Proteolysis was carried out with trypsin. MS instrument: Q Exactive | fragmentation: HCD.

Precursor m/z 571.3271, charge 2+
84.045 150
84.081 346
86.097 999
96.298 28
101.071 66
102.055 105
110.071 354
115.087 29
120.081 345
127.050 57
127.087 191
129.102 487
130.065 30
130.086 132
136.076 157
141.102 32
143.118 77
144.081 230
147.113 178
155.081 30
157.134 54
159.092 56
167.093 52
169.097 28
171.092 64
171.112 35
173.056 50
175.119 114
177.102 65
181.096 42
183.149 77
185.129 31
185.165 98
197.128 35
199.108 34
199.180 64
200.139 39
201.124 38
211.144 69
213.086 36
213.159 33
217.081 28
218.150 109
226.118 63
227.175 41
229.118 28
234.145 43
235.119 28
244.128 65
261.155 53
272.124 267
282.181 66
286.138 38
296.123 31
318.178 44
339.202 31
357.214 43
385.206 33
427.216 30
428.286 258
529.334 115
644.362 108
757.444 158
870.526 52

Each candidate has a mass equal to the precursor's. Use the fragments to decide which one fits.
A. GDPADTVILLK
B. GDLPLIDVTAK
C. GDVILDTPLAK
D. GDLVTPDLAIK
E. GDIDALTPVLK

C, i.e. GDVILDTPLAK.

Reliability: high, 99%
Annotation: 84.081 [imm(K-NH3)]; 86.097 [imm(L/I)]; 129.102 [y(1)-H2O]; 130.086 [y(1)-NH3]; 147.113 [y(1)]; 173.056 [b(2)]; 200.139 [y(2)-H2O]; 201.124 [y(2)-NH3]; 218.150 [y(2)]; 244.128 [a(3)]; 272.124 [b(3)]; 282.181 [PLA internal]; 357.214 [a(4)]; 385.206 [b(4)]; 427.216 [LDTP internal]; 428.286 [y(4)]; 529.334 [y(5)]; 644.362 [y(6)]; 757.444 [y(7)]; 870.526 [y(8)]